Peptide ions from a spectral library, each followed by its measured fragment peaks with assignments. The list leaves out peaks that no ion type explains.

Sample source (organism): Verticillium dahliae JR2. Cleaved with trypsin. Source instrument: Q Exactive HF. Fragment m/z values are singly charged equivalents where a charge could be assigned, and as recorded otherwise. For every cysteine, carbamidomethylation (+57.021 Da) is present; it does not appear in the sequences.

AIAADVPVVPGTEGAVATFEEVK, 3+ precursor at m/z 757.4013
157.134:25 a(2)
169.134:14 int VP-CO
185.129:19 b(2)
197.129:32 int VP
238.119:8 int PGT-H2O
246.181:10 y(2)
256.130:8 int PGT
256.166:16 b(3)
258.109:18 int AAD
286.139:7 int ADV
296.197:23 int VPV
385.172:17 int PGTE
504.269:8 y(4)
513.231:12 int PGTEGA
541.299:33 b(6)
651.336:12 y(5)
737.416:18 b(8)
752.384:28 y(6)
808.410:7 y(16)-NH3(2+)
823.421:57 y(7)
836.485:9 b(9)
922.489:29 y(8)
993.524:9 y(9)
1050.548:30 y(10)
1179.583:6 y(11)
1337.661:8 y(13)
1416.701:34 y(14)-H2O
1434.711:100 y(14)
1533.781:10 y(15)
Estimated probability: 0.99

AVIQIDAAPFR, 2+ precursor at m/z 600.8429
84.045:8 Imm-Q-NH3
86.097:100 Imm-L/I
101.071:13 Imm-Q
120.081:21 Imm-F
143.118:46 a(2)
171.113:50 b(2)
175.120:16 y(1)
185.164:3 int VI-CO
201.123:8 int ID-CO
213.160:3 int VI
214.155:12 int IQ-CO
229.119:3 int ID
242.150:63 int IQ
284.197:15 b(3)
330.165:3 y(6)-NH3(2+)
402.216:15 y(3)-NH3
412.258:4 b(4)
419.239:28 y(3)
490.277:18 y(4)
561.315:60 y(5)
676.341:75 y(6)
789.425:70 y(7)
899.478:22 y(8)-H2O
900.461:18 y(8)-NH3
917.486:53 y(8)
1030.571:15 y(9)
Estimated probability: 0.99